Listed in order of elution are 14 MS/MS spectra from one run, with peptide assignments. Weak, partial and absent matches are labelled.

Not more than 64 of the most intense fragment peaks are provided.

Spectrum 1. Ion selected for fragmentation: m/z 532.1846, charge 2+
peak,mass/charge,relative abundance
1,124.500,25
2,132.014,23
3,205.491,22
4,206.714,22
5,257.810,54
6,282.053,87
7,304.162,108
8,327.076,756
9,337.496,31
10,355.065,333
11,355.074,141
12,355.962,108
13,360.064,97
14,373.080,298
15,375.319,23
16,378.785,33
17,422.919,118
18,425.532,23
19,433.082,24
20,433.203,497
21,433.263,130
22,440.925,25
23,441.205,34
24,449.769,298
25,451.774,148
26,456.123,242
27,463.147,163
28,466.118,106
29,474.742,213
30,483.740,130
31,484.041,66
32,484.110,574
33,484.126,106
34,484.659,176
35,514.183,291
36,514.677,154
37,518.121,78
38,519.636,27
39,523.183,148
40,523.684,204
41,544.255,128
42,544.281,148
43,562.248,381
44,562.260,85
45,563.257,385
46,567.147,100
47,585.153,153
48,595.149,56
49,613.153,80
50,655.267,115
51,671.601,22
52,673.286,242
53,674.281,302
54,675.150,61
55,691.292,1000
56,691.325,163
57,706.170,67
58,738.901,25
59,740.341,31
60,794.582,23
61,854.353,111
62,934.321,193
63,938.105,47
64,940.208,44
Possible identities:
1. EY[+79.9663]EEEER (99%)
Modified residues: phosphorylation on Y2 | Molecular formula: C40H59N10O22P | Theoretical neutral mass: 1062.3543 Da | Precursor error: +0.3 ppm | Backbone bonds with an ion: 5 of 6
Peak assignments: [(304.162, "y2"), (373.080, "b2"), (433.203, "y3"), (484.110, "b3-H2O"), (523.183, "p-H2O^2"), (562.248, "y4"), (613.153, "b4-H2O"), (673.286, "y5-H2O"), (691.292, "y5"), (934.321, "y6")]

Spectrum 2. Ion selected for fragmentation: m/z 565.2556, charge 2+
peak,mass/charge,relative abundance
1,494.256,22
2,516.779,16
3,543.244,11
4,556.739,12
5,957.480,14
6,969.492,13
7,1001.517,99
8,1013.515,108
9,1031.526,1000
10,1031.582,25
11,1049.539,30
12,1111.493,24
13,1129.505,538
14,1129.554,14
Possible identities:
1. TSS[+79.9663]RESLNR (20%)
2. TS[+79.9663]SRESLNR (15%)
3. T[+79.9663]SSRESLNR (15%)
4. TSSRES[+79.9663]LNR (10%)
Localization is not certain.
Peak assignments (best match): [(543.244, "b5-H3PO4"), (556.739, "p-NH3^2"), (1129.505, "p")]

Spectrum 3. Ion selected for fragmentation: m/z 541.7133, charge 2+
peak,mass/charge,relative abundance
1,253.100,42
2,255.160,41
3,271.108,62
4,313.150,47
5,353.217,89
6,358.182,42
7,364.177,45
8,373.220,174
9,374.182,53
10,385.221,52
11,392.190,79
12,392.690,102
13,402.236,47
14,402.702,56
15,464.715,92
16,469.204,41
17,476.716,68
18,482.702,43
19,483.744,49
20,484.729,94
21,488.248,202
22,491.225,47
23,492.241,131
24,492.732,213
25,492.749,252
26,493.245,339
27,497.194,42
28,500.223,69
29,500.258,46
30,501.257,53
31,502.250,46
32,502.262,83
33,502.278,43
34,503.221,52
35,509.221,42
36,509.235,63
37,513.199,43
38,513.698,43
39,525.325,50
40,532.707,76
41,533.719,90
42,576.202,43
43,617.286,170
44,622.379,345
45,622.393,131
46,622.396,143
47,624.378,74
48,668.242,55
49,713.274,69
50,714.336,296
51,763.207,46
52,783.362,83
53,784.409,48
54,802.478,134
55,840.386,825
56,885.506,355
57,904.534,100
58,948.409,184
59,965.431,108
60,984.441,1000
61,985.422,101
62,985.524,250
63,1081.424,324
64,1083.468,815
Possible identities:
1. GSGS[+79.9663]PEDTPR (98%)
Modified residues: phosphorylation on S4 | Molecular formula: C39H64N13O21P | Theoretical neutral mass: 1081.4077 Da | Precursor error: +4.0 ppm | Backbone bonds with an ion: 5 of 9
Peak assignments: [(271.108, "b4-H3PO4"), (373.220, "y3"), (392.190, "y7-H3PO4^2"), (488.248, "y4"), (492.732, "p-H3PO4^2"), (497.194, "b6-H3PO4"), (513.199, "y9^2"), (513.698, "y9^2+i"), (532.707, "p-H2O^2"), (617.286, "y5"), (713.274, "b8-H3PO4"), (714.336, "y6"), (783.362, "y7-H3PO4"), (840.386, "y8-H3PO4")]

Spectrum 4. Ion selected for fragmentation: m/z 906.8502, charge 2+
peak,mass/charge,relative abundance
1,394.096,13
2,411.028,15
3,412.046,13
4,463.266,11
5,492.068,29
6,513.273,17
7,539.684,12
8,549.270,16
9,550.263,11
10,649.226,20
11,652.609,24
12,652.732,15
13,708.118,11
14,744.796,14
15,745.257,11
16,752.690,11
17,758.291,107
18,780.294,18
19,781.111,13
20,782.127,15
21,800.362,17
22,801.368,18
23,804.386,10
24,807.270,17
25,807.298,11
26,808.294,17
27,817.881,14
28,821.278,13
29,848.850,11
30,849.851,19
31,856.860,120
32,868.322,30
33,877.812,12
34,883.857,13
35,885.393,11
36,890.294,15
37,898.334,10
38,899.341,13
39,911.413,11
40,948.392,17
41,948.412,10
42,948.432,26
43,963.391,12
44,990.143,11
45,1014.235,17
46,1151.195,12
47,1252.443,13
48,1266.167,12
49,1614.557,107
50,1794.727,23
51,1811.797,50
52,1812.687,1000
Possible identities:
1. AKPPS[+79.9663]SSSTC[+57.0215]T[+79.9663]DSATR (25%)
2. AKPPS[+79.9663]SSSTC[+57.0215]TDS[+79.9663]ATR (10%)
3. AKPPS[+79.9663]SSS[+79.9663]TC[+57.0215]TDSATR (5%)
4. AKPPS[+79.9663]SSST[+79.9663]C[+57.0215]TDSATR (5%)
Localization is not certain.
Peak assignments (best match): [(463.266, "b5-H3PO4"), (549.270, "y5"), (758.291, "y14-H3PO4^2"), (807.270, "y14^2"), (890.294, "y7"), (898.334, "p-NH3^2"), (1252.443, "y11"), (1812.687, "p")]

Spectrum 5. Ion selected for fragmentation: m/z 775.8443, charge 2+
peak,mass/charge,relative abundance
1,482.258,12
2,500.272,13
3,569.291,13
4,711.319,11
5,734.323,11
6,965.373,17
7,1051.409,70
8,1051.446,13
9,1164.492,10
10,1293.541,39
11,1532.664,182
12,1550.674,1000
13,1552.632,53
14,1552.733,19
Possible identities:
1. EKEISDDEAEEEK (90%)
Modified residues: none | Molecular formula: C62H99N15O31 | Theoretical neutral mass: 1549.6631 Da | Precursor error: +7.0 ppm | Backbone bonds with an ion: 5 of 12
Peak assignments: [(482.258, "b4-H2O"), (500.272, "b4"), (569.291, "b5-H2O"), (711.319, "y12^2"), (734.323, "y6"), (1051.409, "y9"), (1164.492, "y10"), (1293.541, "y11"), (1550.674, "p")]

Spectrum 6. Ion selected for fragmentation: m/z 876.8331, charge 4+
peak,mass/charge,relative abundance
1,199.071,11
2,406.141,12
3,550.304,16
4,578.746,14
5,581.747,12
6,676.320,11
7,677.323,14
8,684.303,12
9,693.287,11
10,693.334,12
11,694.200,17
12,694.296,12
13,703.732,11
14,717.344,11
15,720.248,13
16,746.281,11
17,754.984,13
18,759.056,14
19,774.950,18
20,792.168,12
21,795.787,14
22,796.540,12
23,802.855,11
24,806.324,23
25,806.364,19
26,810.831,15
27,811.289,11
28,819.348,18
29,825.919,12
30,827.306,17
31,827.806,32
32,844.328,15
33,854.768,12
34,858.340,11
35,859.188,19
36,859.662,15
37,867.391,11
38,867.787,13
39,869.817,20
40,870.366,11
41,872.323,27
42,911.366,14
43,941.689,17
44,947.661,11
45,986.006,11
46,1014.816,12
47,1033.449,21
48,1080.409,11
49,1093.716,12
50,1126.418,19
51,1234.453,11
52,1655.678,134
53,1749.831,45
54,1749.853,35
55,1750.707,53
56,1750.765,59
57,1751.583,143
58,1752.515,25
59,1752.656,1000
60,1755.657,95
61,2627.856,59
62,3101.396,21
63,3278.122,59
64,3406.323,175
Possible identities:
1. LIHGEDSDS[+79.9663]EGEEEGRGSS[+79.9663]GC[+57.0215]SEAGGAGHEEGR (15%)
2. LIHGEDSDS[+79.9663]EGEEEGRGS[+79.9663]SGC[+57.0215]SEAGGAGHEEGR (10%)
3. LIHGEDSDSEGEEEGRGS[+79.9663]S[+79.9663]GC[+57.0215]SEAGGAGHEEGR (10%)
4. LIHGEDSDS[+79.9663]EGEEEGRGSSGC[+57.0215]S[+79.9663]EAGGAGHEEGR (5%)
Localization is not certain.
Peak assignments (best match): [(550.304, "b5"), (578.746, "y12^2"), (684.303, "y6"), (867.391, "b8"), (872.323, "p-H2O^4"), (1752.656, "p^2"), (3278.122, "y31")]

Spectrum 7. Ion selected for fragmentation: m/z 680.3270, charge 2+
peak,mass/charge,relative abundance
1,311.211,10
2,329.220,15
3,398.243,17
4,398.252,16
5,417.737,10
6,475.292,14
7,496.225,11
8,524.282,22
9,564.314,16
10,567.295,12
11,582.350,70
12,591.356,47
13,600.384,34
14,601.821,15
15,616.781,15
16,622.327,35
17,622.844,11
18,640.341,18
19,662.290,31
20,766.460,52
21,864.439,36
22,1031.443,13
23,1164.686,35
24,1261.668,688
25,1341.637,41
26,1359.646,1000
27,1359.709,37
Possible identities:
1. SKLS[+79.9663]PS[+79.9663]PSLRK (90%)
Modified residues: phosphorylation on S4 and phosphorylation on S6 | Molecular formula: C52H96N16O22P2 | Theoretical neutral mass: 1358.6360 Da | Precursor error: +2.5 ppm | Backbone bonds with an ion: 3 of 10
Peak assignments: [(311.211, "b3-H2O"), (329.220, "b3"), (398.243, "b4-H3PO4"), (496.225, "b4"), (600.384, "y5"), (662.290, "b6-H3PO4"), (766.460, "y7-H3PO4"), (864.439, "y7"), (1031.443, "y8"), (1359.646, "p")]

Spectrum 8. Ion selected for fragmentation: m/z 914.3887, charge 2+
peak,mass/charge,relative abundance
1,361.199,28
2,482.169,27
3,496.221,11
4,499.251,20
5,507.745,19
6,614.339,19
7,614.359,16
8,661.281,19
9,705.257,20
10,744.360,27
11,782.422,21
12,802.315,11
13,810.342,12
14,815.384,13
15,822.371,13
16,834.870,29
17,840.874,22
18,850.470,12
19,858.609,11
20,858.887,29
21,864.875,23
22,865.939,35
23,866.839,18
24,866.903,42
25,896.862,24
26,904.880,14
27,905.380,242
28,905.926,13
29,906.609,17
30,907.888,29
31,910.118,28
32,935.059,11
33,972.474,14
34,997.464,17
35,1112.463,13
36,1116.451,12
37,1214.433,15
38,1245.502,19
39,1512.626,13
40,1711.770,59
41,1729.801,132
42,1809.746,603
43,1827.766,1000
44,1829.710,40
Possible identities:
1. QNTAWDTETS[+79.9663]PRGER (45%)
2. QNTAWDTET[+79.9663]SPRGER (5%)
3. QNTAWDT[+79.9663]ETSPRGER (5%)
Localization is not certain.
Peak assignments (best match): [(507.745, "y9-H3PO4^2"), (614.339, "y5"), (744.360, "y13-H3PO4^2"), (905.380, "p-H2O^2"), (1112.463, "y9"), (1116.451, "b10-H3PO4"), (1214.433, "b10"), (1827.766, "p")]

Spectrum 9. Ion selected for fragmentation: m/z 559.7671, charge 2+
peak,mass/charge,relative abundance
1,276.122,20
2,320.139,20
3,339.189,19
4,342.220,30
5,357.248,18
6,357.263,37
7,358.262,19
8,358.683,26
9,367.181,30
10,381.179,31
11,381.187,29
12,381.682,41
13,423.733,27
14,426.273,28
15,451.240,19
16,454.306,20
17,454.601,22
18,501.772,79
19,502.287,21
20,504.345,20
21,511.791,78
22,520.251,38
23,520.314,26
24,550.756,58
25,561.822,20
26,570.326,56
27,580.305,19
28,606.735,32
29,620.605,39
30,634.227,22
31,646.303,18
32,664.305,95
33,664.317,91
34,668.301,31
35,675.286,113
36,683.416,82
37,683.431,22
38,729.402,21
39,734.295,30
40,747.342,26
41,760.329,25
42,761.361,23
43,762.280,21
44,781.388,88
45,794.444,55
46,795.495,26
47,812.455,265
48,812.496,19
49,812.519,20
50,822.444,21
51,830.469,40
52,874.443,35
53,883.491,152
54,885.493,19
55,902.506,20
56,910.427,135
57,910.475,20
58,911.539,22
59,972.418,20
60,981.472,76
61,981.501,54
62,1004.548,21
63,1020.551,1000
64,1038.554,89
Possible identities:
1. HAELSGS[+79.9663]PLK (80%)
2. HAELS[+79.9663]GSPLK (15%)
Localization is not certain.
Peak assignments (best match): [(320.139, "b3-H2O"), (357.248, "y3"), (381.179, "b8-H3PO4^2"), (426.273, "y4-H3PO4"), (520.251, "b5-H2O"), (550.756, "p-H2O^2"), (570.326, "y6-H3PO4"), (664.305, "b7-H3PO4"), (668.301, "y6"), (683.416, "y7-H3PO4"), (761.361, "b8-H3PO4"), (762.280, "b7"), (781.388, "y7"), (812.455, "y8-H3PO4"), (874.443, "b9-H3PO4"), (883.491, "y9-H3PO4"), (910.427, "y8"), (972.418, "b9"), (981.472, "y9")]

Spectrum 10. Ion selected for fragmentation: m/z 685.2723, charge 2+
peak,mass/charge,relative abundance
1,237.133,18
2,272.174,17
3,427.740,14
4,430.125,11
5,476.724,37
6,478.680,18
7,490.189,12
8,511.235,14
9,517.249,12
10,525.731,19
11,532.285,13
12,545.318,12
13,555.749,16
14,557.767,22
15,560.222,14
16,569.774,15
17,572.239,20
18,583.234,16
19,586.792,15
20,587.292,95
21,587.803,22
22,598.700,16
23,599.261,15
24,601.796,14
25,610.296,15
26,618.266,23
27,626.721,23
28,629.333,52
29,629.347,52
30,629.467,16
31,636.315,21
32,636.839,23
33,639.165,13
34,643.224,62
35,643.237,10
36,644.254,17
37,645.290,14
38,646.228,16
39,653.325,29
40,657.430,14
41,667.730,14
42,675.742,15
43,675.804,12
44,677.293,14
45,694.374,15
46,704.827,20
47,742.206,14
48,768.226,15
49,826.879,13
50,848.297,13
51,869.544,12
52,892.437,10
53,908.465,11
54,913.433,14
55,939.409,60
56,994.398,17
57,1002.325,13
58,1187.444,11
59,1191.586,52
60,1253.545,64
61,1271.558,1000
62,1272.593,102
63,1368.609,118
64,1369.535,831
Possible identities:
1. SYS[+79.9663]RS[+79.9663]PPYPR (85%)
Modified residues: phosphorylation on S3 and phosphorylation on S5 | Molecular formula: C54H82N16O22P2 | Theoretical neutral mass: 1368.5265 Da | Precursor error: +2.6 ppm | Backbone bonds with an ion: 5 of 9
Peak assignments: [(272.174, "y2"), (427.740, "y7-H3PO4^2"), (476.724, "y7^2"), (511.235, "y8-H3PO4^2"), (532.285, "y4"), (560.222, "y8^2"), (629.347, "y5"), (643.224, "b5-H3PO4"), (1369.535, "p")]

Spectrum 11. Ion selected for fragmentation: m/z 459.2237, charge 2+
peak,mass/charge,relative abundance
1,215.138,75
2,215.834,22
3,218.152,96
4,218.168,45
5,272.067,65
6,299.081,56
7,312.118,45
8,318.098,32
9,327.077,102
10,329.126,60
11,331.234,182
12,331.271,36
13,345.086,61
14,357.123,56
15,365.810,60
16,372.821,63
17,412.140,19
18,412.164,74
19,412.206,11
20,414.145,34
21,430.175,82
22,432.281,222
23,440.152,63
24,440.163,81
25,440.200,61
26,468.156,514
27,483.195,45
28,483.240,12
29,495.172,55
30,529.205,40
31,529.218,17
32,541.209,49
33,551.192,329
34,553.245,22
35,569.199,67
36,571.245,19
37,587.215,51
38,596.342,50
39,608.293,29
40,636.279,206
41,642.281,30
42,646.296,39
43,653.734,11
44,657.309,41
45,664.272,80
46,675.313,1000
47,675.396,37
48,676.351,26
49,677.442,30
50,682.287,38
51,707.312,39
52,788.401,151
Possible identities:
1. EIY[+79.9663]TLAK (99%)
Modified residues: phosphorylation on Y3 | Molecular formula: C39H65N8O15P | Theoretical neutral mass: 916.4307 Da | Precursor error: +2.3 ppm | Backbone bonds with an ion: 5 of 6
Peak assignments: [(215.138, "a2"), (218.152, "y2"), (327.077, "Y[+79.9663]T-H2O internal"), (329.126, "IY[+79.9663]-CO internal"), (331.234, "y3"), (345.086, "Y[+79.9663]T internal"), (357.123, "IY[+79.9663] internal"), (432.281, "y4"), (468.156, "b3-H2O"), (529.205, "Y[+79.9663]TLA internal"), (569.199, "b4-H2O"), (587.215, "b4"), (657.309, "y5-H2O"), (675.313, "y5"), (682.287, "b5-H2O"), (788.401, "y6")]

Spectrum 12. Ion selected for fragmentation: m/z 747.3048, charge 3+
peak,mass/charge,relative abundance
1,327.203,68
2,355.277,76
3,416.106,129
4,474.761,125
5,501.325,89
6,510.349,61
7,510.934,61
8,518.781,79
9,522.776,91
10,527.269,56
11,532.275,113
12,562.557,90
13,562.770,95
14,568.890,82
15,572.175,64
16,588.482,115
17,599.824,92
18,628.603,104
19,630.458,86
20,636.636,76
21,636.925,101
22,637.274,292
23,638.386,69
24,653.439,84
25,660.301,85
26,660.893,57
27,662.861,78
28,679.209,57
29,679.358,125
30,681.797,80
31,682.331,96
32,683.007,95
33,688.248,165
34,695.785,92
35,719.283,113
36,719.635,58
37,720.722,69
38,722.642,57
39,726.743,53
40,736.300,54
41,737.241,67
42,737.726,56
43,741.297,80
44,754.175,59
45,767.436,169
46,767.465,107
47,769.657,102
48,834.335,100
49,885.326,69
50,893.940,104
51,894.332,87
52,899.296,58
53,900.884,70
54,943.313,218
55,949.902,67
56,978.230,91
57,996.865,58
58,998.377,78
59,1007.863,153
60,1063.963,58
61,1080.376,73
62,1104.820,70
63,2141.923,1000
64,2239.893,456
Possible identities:
1. LLKPGEEPS[+79.9663]EY[+79.9663]TDEEDTK (45%)
2. LLKPGEEPS[+79.9663]EYT[+79.9663]DEEDTK (35%)
Localization is not certain.
Peak assignments (best match): [(355.277, "b3"), (638.386, "b6"), (688.248, "y11-H3PO4^2"), (719.283, "y6-NH3"), (736.300, "y6"), (737.241, "y11^2"), (741.297, "p-H2O^3"), (767.436, "b7"), (894.332, "y15-H3PO4^2"), (943.313, "y15^2"), (996.865, "b16^2"), (998.377, "y16-H2O^2"), (1080.376, "y8"), (2239.893, "p")]

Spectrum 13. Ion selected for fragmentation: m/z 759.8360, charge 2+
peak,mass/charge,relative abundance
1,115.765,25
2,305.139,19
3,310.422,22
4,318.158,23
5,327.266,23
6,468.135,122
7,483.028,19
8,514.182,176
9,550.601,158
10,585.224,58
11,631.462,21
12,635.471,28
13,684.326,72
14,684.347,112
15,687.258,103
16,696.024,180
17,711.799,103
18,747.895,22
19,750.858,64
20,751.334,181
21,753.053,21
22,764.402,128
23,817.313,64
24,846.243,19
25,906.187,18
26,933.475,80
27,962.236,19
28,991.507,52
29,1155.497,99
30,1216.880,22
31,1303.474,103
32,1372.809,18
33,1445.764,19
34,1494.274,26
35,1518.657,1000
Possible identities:
1. YSLY[+79.9663]EVHVSGER (60%)
Peak assignments: [(684.347, "y6"), (751.334, "p-NH3^2"), (817.313, "b6-H2O"), (1155.497, "y9"), (1518.657, "p")]

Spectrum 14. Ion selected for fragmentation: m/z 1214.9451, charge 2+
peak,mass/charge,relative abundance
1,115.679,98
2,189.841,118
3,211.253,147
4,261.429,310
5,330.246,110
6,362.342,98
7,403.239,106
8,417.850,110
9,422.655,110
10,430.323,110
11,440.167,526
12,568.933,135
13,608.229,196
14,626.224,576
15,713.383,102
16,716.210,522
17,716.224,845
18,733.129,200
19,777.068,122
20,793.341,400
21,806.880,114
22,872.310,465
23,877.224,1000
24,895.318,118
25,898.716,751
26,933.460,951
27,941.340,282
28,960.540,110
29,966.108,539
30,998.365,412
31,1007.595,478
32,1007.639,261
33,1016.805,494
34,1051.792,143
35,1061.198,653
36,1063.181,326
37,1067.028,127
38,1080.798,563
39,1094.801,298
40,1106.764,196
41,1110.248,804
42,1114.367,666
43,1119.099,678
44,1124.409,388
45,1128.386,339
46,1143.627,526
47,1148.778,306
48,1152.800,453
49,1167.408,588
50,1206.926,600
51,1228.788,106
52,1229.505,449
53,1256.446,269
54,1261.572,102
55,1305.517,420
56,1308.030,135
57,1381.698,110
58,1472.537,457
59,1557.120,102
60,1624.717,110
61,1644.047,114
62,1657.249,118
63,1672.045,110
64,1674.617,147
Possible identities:
1. DY[+79.9663]EEVGVDSVEGEGEEEGEEY (90%)
Modified residues: phosphorylation on Y2 | Molecular formula: C97H138N21O50P | Theoretical neutral mass: 2427.8639 Da | Precursor error: +4.8 ppm | Backbone bonds with an ion: 6 of 20
Peak assignments: [(440.167, "y3"), (716.224, "b5"), (872.310, "b7"), (941.340, "y8"), (1256.446, "y11"), (1674.617, "b15")]

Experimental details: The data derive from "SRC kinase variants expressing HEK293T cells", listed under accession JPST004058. The sample was taken from Homo sapiens. Recorded for this sample: strain: HEK293T; material: cell lysate; extract: TiO2 phosphopeptide enrichment. The digesting enzyme was trypsin.